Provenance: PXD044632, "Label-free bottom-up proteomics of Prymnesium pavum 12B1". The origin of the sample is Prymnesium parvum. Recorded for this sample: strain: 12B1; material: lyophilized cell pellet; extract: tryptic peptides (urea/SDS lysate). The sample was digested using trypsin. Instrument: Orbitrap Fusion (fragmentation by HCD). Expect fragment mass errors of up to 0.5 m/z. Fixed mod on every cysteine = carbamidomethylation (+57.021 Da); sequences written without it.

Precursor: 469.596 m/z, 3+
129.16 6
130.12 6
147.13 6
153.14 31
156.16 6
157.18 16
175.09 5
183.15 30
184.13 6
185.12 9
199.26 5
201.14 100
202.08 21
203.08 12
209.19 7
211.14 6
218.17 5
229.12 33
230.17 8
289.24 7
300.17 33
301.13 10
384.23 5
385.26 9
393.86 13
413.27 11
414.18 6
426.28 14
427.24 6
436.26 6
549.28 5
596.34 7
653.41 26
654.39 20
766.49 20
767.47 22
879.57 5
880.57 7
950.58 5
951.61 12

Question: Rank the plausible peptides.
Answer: EVPMAILGGIHAAK
Certainty: almost certain
Lower-ranked matches: none found

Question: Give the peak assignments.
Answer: 129.16 y(1)-H2O | 130.12 y(1)-NH3 | 147.13 y(1) | 201.14 a(2) | 211.14 b(2)-H2O | 218.17 y(2) | 229.12 b(2) | 289.24 y(3) | 384.23 y(8)²⁺ | 393.86 y(12)³⁺ | 426.28 y(4) | 427.24 y(4) isotope | 596.34 y(6) | 653.41 y(7) | 766.49 y(8) | 879.57 y(9) | 950.58 y(10)

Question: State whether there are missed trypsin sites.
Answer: Zero missed sites.